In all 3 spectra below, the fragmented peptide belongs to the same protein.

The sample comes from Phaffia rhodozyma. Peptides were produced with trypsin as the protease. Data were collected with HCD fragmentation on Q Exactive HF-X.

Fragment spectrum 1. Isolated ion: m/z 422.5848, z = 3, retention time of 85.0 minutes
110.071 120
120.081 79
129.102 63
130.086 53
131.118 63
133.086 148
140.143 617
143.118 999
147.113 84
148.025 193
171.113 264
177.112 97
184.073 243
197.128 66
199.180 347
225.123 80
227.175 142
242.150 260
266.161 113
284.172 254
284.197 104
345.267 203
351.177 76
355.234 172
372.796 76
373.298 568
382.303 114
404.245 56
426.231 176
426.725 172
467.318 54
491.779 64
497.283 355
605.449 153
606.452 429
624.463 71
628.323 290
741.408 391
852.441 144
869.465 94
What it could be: {"GLLLQLMGGVHK": "firm"}
Labelled peaks:
110.071,imm. H
129.102,y1-18
130.086,y1-17
143.118,a2
147.113,y1
171.113,b2
199.180,LL-28 internal
227.175,LL internal
242.150,LQ internal
266.161,y2-18
284.172,y2
284.197,b3
351.177,GGVH internal
355.234,LLQ internal
426.725,y8-17^2
491.779,y9^2
497.283,y5
628.323,y6
741.408,y7
852.441,y8-17
869.465,y8

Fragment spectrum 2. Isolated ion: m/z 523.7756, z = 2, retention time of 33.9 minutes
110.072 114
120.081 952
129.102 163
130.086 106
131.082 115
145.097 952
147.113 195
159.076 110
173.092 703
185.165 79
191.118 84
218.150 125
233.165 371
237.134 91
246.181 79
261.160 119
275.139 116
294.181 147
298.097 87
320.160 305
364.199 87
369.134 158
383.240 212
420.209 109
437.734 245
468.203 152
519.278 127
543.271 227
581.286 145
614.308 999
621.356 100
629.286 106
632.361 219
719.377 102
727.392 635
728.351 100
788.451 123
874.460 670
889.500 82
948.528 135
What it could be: {"TAFLAC[+57.0215]HVK": "firm"}
Labelled peaks:
110.072,imm. H
120.081,imm. F
129.102,y1-18
130.086,y1-17
145.097,a2
147.113,y1
173.092,b2
233.165,FL-28 internal
237.134,HV internal
246.181,y2
261.160,FL internal
298.097,C[+57.0215]H internal
320.160,b3
364.199,y6^2
369.134,AC[+57.0215]H internal
383.240,y3
437.734,y7^2
468.203,AC[+57.0215]HV internal
543.271,y4
614.308,y5
727.392,y6
874.460,y7

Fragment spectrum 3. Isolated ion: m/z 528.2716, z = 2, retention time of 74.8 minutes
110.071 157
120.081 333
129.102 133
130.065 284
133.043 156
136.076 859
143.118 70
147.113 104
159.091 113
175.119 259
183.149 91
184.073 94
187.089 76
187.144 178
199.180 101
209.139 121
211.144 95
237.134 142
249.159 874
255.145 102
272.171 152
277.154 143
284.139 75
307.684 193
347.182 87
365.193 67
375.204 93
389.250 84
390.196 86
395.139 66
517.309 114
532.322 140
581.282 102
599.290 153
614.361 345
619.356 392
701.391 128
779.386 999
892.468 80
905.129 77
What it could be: {"YIC[+57.0215]SFLPR": "firm"}
Labelled peaks:
120.081,imm. F
133.043,imm. C(cam)
136.076,imm. Y
175.119,y1
183.149,LP-28 internal
211.144,LP internal
249.159,a2
255.145,y2-17
272.171,y2
277.154,b2
390.196,y6^2
395.139,C[+57.0215]SF internal
532.322,y4
619.356,y5
779.386,y6
892.468,y7

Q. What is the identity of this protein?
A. DNA replication licensing factor MCM6 (A0A0F7STT1).

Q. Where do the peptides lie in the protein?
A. TAFLACHVK (414-422), GLLLQLMGGVHK (489-500), YICSFLPR (530-537).

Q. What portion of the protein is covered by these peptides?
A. Sequence coverage is 3% (29 of 975 residues).